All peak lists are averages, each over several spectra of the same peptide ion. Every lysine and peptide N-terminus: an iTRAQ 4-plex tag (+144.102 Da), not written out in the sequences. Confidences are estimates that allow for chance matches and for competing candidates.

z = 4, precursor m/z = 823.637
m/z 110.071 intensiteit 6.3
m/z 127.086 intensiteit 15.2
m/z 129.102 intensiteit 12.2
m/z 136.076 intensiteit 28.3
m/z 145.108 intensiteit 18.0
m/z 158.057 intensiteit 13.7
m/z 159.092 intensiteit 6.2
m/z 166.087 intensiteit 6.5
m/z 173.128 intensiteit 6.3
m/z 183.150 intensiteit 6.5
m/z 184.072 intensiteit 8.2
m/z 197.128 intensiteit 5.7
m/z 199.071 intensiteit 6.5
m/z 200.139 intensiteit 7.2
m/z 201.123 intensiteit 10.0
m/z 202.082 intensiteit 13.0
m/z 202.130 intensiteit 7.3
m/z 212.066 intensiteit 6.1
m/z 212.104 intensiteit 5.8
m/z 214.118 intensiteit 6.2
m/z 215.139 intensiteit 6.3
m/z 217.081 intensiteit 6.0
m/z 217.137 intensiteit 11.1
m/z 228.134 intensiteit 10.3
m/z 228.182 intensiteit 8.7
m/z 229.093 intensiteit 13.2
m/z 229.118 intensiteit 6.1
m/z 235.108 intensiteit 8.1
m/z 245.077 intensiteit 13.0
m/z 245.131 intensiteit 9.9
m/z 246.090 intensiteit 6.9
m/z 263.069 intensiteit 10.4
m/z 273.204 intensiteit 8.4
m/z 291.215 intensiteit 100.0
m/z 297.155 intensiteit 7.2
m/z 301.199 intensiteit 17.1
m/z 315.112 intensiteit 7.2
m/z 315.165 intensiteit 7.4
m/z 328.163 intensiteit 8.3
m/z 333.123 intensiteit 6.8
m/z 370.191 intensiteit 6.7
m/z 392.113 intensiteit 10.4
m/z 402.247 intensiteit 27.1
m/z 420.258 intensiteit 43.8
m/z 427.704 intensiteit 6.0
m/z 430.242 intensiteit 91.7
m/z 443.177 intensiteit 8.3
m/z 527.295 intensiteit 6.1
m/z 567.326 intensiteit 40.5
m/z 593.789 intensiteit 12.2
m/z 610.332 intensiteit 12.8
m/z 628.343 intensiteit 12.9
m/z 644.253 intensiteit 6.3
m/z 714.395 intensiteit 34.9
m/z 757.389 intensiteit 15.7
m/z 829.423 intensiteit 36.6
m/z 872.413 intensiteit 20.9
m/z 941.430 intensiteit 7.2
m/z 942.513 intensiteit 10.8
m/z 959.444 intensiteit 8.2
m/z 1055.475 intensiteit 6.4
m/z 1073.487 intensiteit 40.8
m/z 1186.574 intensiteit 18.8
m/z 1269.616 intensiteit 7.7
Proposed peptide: GVEPTEDSNIM[+15.9949]NSINNVMDEIDFFEK, 50%; else GVEPTEDSNIMNSINNVM[+15.9949]DEIDFFEK, 45%
Organism: Plasmodium falciparum
Annotation for the first candidate: 145.108 -> cleaved tag; 173.128 -> int(SI-CO); 184.072 -> int(SN-H2O); 200.139 -> int(NI-CO); 201.123 -> int(SI); 202.082 -> int(SN); 202.130 -> b1; 214.118 -> int(NV); 217.081 -> int(ED-CO); 228.134 -> int(NI); 229.093 -> int(NN); 229.118 -> int(VE); 245.077 -> int(ED); 273.204 -> a2; 291.215 -> y1; 297.155 -> int(SNI-H2O); 301.199 -> b2; 315.165 -> int(SNI); 328.163 -> int(NNV); 402.247 -> a3; 420.258 -> y2; 430.242 -> b3; 443.177 -> int(PTED); 527.295 -> b4; 567.326 -> y3; 593.789 -> y8++; 610.332 -> b5-H2O; 628.343 -> b5; 644.253 -> int(PTEDSN); 714.395 -> y4; 757.389 -> b6; 829.423 -> y5; 872.413 -> b7; 941.430 -> b8-H2O; 942.513 -> y6; 959.444 -> b8; 1055.475 -> b9-H2O; 1073.487 -> b9; 1186.574 -> b10; 1269.616 -> b11-CH4SO

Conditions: Sample: Plasmodium falciparum. Fragmented using HCD.